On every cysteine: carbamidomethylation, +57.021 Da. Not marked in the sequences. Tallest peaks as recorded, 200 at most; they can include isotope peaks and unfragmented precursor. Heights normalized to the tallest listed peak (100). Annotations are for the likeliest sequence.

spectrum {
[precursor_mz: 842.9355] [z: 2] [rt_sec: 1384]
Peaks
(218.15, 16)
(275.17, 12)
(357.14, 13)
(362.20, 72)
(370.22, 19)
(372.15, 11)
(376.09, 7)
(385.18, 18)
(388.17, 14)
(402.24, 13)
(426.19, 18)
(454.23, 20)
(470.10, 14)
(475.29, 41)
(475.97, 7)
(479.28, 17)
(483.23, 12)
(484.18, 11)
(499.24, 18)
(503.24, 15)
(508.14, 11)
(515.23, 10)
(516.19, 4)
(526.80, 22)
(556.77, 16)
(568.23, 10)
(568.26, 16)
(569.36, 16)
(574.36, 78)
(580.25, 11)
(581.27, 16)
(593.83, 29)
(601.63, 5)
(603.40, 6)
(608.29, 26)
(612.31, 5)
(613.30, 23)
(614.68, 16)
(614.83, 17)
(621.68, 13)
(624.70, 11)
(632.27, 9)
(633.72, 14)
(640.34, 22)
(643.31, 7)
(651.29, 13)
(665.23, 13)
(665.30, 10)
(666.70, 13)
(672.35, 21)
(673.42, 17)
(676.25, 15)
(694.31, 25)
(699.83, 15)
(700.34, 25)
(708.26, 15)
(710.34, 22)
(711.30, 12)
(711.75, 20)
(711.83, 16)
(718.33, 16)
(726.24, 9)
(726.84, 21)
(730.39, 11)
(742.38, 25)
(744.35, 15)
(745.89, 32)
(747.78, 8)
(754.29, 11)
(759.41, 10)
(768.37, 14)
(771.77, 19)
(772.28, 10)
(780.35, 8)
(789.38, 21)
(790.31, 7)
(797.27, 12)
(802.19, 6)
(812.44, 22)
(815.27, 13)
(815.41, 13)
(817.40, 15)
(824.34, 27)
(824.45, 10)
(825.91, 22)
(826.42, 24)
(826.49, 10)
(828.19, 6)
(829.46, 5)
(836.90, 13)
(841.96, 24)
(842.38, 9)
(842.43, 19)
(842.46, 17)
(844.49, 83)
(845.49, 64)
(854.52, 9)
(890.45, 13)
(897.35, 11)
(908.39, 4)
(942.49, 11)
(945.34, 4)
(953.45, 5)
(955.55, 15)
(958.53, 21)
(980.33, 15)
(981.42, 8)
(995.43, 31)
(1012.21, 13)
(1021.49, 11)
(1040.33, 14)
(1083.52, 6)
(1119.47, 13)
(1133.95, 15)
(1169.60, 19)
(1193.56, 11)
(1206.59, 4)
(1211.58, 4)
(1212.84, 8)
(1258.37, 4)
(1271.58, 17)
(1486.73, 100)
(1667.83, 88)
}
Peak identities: y2 at 218.15, y3 at 275.17, y4 at 362.20, y5 at 475.29, y6 at 574.36, y7 at 673.42, y10 at 958.53, y15 at 1486.73, b5 at 499.24, b6 at 613.30, y9-H2O at 826.49, y12-NH3 at 1169.60, y14-NH3(2+) at 699.83, b8-NH3 at 824.34, b10-NH3 at 995.43, b12-NH3 at 1193.56, internal NGNV at 385.18
Peptide call: VVANDNNNGNVVISGAK (prob. 0.99)
PTMs: none
Precursor error: +1.4 ppm
Backbone bonds with an ion: 10 of 16
Protein: Malonyl CoA-acyl carrier protein transacylase (CCNA_01746, A0A0H3C853)
Residues: 161-177
Measured neutral mass: 1683.856 Da
Order taken from the database: A3-D5, N8-N10, A16-K17

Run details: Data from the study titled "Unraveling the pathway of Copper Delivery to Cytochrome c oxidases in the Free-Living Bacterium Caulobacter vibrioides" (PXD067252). Sampled organism(s): Caulobacter vibrioides NA1000. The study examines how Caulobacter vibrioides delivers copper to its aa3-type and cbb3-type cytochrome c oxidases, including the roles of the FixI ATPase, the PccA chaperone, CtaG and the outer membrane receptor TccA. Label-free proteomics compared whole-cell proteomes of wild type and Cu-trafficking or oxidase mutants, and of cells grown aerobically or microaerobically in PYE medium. Sample details: strain: NA1000; material: whole cells. The sample was digested using trypsin. Spectra from timsTOF Pro.